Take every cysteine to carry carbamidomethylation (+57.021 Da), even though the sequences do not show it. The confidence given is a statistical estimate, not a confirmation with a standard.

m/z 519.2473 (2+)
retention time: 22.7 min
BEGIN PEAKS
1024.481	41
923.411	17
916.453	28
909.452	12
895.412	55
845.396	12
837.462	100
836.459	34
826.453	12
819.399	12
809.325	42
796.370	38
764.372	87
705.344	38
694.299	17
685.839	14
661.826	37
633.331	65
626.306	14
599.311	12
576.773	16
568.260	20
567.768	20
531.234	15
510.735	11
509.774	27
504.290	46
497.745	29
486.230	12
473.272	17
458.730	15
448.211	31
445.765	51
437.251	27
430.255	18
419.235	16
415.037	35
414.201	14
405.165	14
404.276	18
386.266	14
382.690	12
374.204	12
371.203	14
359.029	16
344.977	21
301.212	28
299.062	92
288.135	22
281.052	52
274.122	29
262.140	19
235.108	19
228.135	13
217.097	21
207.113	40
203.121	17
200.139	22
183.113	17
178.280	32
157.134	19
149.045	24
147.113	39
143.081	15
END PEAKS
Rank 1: [Carbamyl]-VMMEGGRSK
How sure: 80%
Also possible: other - 20%
Labelled peaks: 147.113 = y1 | 504.290 = y5 | 633.331 = y6 | 764.372 = y7 | 382.690 = y7 2+ | 895.412 = y8 | 448.211 = y8 2+ | 143.081 = b1 | 274.122 = b2 | 405.165 = b3 | 510.735 = precursor-NH3 2+

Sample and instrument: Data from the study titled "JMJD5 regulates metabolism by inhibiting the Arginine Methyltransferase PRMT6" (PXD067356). Organisms in this study: Homo sapiens and Mus musculus. The digestion used trypsin. Note that the data were acquired on Orbitrap Fusion Lumos with HCD fragmentation.